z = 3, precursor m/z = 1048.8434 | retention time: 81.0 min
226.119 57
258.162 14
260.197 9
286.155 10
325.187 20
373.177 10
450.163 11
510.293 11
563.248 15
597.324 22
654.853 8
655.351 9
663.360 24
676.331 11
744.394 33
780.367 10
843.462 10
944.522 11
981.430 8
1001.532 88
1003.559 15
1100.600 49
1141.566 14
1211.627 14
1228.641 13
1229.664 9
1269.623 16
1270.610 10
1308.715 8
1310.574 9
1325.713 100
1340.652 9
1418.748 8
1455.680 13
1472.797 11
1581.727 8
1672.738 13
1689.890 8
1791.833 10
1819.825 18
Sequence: ISGDW(+3.99)ILSHQQADGC(+57.02)FPQVGTVFSSYLK, probability 90%
Error: +1.9 ppm
Explained intensity: 77%
Bond coverage: 15 of 27
Measured neutral mass: 3143.508 Da
Residues the ladder does not order: I1-W5, L7-Q10, G14-C15, P17-Q18, G20-T21, S25-Y26, L27-K28
Labelled peaks: 226.12 int. PQ | 260.20 y(2) | 325.19 int. PQV | 450.16 int. SGDW(+3.99) | 510.29 y(4) | 563.25 b(5) | 597.32 y(5) | 654.85 y(12)-NH3²⁺ | 655.35 y(12)-NH3²⁺ isotope | 663.36 y(12)²⁺ | 676.33 b(6) | 744.39 y(6) | 843.46 y(7) | 1001.53 y(9) | 1100.60 y(10) | 1141.57 b(10) | 1211.63 y(11)-NH3 | 1269.62 b(11) | 1325.71 y(12) | 1340.65 b(12) | 1455.68 b(13) | 1672.74 b(15) | 1819.83 b(16)

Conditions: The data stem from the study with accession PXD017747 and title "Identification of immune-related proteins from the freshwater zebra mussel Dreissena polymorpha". The specimen is from Dreissena polymorpha. The proteins underwent trypsin digestion. The instrument in this experiment was Q Exactive HF.